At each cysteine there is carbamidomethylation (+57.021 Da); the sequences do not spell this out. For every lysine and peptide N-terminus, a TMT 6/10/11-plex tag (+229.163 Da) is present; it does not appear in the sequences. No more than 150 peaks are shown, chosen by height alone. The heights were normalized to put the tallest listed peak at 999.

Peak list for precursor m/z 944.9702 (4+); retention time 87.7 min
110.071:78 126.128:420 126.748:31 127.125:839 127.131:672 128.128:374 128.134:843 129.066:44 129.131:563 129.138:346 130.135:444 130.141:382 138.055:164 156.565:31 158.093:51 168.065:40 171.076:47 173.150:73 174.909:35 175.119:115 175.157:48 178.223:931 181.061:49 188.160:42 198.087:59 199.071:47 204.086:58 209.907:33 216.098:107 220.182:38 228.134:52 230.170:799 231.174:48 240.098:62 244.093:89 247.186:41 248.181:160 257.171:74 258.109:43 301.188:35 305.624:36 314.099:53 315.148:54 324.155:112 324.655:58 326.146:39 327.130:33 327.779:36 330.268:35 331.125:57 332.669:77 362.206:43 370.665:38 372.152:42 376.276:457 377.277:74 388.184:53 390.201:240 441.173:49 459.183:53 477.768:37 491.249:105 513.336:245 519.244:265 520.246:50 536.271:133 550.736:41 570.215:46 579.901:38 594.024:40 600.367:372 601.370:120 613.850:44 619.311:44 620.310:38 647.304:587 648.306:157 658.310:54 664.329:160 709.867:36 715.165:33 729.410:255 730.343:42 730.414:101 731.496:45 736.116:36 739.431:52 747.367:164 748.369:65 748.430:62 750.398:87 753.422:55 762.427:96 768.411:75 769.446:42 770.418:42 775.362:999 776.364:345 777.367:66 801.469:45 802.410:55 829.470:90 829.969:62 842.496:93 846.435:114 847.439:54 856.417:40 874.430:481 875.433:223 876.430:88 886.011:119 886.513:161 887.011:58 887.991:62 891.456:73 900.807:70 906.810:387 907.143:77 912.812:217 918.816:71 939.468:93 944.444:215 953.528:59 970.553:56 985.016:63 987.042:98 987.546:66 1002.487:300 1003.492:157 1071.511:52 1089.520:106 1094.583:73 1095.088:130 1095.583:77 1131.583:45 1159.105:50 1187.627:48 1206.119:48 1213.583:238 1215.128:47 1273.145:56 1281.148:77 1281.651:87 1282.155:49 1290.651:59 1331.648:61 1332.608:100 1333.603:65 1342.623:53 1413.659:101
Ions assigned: y1 +K 376.276, y2 +H 513.336, y2^2 257.171, y3 +S 600.367, y4 +E 729.410, y5 +I 842.496, y6 +Q 970.553, y10^2 829.470, y11^2 +L 886.011, y13^2 +SD 987.042, y15^2 +NT 1094.583, y16^2 +E 1159.105, b1 +C 390.201, b2 +E 519.244, b3 +Q 647.304, b4 +Q 775.362, b5 +V 874.430, b6 +Q 1002.487, b7 +S 1089.520, b9 +QD 1332.608, y6-NH3 953.528, b5-H2O 856.417, b7-H2O 1071.511, a1 362.206, a2 491.249, a3 619.311, a4 747.367, a5 846.435, internal-QS-H2O 198.087, internal-QS 216.098, internal-QV 228.134, internal-EQ-H2O 240.098, internal-QD 244.093, internal-EQ 258.109, internal-SQD 331.125, internal-QDQ 372.152, internal-QSQD 459.183, Imm-H 110.071, tag ion 230.170, reporter ion 126.128, reporter ion 127.125, reporter ion 127.131, reporter ion 128.128, reporter ion 128.134, reporter ion 129.131, reporter ion 129.138, reporter ion 130.135, reporter ion 130.141, tag ion+i 231.174, y1+i 377.277, b2+i 520.246, y3+i 601.370, b3+i 648.306, y4+i 730.414, a4+i 748.369, b4+i 776.364, b4+2i 777.367, y10^2+i 829.969, a5+i 847.439, b5+i 875.433, b5+2i 876.430, y11^2+i 886.513, y11^2+2i 887.011, y13^2+i 987.546, b6+i 1003.492, y15^2+i 1095.088, y15^2+2i 1095.583, b9+i 1333.603
Putative peptide: CEQQVQSQDQENTSDLKNSEQIESHK
Posterior probability: 99%
Elemental formula: C146[13C]12H257N42[15N]3O59S
Calculated monoisotopic mass: 3775.8528 Da
Precursor error: -0.3 ppm
Backbone bonds with an ion: 19 of 25
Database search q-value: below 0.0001
Species: Mus musculus
Neutral mass: 3775.852 Da

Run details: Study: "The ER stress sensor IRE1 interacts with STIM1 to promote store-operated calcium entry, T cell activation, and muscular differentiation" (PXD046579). Organism: Mus musculus. Sample conditions: strain: mouse embryonic fibroblasts; material: cells; medium: 25 mM glucose medium; extract: Fe-NTA phosphopeptide enrichment; mixed genotypes: IRE1 knockout and IRE1 knockout with IRE1-HA re-expression. Digestion: trypsin. Peptides were fragmented with HCD and the spectra were recorded on Orbitrap Fusion Lumos.